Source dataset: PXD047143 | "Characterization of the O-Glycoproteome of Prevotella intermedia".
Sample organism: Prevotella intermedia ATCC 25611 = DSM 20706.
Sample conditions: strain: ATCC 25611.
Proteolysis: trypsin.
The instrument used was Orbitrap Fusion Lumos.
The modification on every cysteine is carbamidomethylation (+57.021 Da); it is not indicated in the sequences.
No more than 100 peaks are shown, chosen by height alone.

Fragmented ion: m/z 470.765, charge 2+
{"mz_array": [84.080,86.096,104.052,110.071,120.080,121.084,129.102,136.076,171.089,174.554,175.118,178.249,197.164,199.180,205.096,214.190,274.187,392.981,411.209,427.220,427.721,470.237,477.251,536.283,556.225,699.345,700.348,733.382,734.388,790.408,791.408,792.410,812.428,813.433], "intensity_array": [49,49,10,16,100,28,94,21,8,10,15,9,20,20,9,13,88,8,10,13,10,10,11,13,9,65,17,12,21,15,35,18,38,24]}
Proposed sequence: KIYFDVR
Match probability: 0.99
Alternative assignments: none
Formula: C45H69N11O11
Theoretical neutral mass: 939.5178 Da
Bonds covered: 5 of 6
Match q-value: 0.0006
Ion assignments:
84.080	immonium K-NH3
86.096	immonium L/I
120.080	immonium F
121.084	immonium F isotope
136.076	immonium Y
175.118	y1
214.190	a2
274.187	y2
536.283	y4
699.345	y5
700.348	y5 isotope
812.428	y6
813.433	y6 isotope